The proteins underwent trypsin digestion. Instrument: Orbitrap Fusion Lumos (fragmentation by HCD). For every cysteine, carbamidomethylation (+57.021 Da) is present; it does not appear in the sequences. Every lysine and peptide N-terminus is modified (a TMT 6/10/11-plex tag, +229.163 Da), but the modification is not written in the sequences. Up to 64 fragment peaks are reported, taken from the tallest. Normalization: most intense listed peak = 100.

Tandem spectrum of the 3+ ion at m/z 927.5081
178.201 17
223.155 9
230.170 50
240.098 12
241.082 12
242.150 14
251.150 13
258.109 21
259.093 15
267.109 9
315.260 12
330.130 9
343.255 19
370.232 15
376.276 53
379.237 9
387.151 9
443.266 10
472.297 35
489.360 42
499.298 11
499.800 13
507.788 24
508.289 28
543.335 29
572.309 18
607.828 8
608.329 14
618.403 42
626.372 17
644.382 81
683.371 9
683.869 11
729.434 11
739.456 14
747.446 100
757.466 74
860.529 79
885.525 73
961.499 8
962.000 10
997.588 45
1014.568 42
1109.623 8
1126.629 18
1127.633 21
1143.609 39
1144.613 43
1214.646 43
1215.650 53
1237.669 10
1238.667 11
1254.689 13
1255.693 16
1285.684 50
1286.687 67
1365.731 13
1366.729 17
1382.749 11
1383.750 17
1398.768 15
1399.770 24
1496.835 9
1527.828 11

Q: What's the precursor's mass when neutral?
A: (m/z − 1.00728) × 3 = 2779.502 Da.

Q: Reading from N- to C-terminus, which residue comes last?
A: Residue: lysine (K).

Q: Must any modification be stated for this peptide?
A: No modifications to list.

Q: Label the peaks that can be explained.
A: y1+ +K (376.276) | y2+ +L (489.360) | y3+ +E (618.403) | y4+ +E (747.446) | y5+ +L (860.529) | y6+ +H (997.588) | y6++ (499.298) | y7+ +E (1126.629) | y8+ +Q (1254.689) | y9+ +Q (1382.749) | b1+ +L (343.255) | b2+ +E (472.297) | b3+ +A (543.335) | b4+ +T (644.382) | b5+ +L (757.466) | b6+ +Q (885.525) | b7+ +E (1014.568) | b8+ +E (1143.609) | b9+ +A (1214.646) | b10+ +A (1285.684) | b11+ +I (1398.768) | y4-H2O+ (729.434) | y8-NH3+ (1237.669) | y9-NH3+ (1365.731) | y9-NH3++ (683.371) | b4-H2O+ (626.372) | b5-H2O+ (739.456) | a1+ (315.260) | internal HL-CO (223.155) | internal QE-H2O (240.098) | internal EE-H2O (241.082) | internal LQ (242.150) | internal HL (251.150) | internal QE (258.109) | internal EE (259.093) | internal EH (267.109) | internal EEA (330.130) | internal QEE (387.151) | intact tag (230.170) | y6++ M+1 (499.800) | y9-NH3++ M+1 (683.869) | y7+ M+1 (1127.633) | b8+ M+1 (1144.613) | b9+ M+1 (1215.650) | y8-NH3+ M+1 (1238.667) | y8+ M+1 (1255.693) | b10+ M+1 (1286.687) | y9-NH3+ M+1 (1366.729) | y9+ M+1 (1383.750) | b11+ M+1 (1399.770)

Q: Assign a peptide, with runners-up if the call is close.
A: LEATLQEEAAIQQEHLEELK
Conf.: 0.99